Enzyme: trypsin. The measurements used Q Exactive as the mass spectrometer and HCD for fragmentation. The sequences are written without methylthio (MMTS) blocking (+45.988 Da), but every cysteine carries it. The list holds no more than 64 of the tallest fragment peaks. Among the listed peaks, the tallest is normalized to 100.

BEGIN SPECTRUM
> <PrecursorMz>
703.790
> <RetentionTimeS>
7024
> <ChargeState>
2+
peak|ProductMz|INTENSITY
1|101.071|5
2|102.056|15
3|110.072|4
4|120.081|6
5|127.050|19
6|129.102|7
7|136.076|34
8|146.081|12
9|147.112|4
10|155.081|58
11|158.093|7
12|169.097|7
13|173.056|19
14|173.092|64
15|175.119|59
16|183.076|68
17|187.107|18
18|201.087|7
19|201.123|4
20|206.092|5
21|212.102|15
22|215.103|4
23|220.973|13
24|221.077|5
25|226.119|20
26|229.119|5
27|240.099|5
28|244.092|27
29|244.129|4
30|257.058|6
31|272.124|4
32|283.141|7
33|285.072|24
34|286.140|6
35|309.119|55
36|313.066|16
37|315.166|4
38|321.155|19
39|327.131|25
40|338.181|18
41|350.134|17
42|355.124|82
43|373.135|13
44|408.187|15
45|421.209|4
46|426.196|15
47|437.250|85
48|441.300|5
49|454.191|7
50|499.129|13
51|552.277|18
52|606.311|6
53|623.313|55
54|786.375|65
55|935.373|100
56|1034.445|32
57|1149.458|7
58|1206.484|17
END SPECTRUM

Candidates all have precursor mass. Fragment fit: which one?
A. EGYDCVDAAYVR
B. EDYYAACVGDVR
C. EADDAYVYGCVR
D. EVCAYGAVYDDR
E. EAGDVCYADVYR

Option E, EAGDVCYADVYR. Series b and y, matched ions: 3 for A, 1 for B, 3 for C, 2 for D and 12 for E.

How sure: confident, 99%
Assigned peaks: a1 102.056, immonium Y 136.076, y1-NH3 158.093, internal GD 173.056, a2 173.092, y1 175.119, b2-H2O 183.076, internal DV-CO 187.107, b2 201.087, internal DV 215.103, b3-H2O 240.099, internal AGD 244.092, internal GDV 272.124, internal CY-CO 285.072, internal ADV 286.140, internal CY 313.066, y2-NH3 321.155, y2 338.181, internal YAD 350.134, b4-H2O 355.124, b4 373.135, y3 437.250, b5-H2O 454.191, internal CYAD 499.129, y4 552.277, y5 623.313, y6 786.375, y7 935.373, y8 1034.445, y9 1149.458, y10 1206.484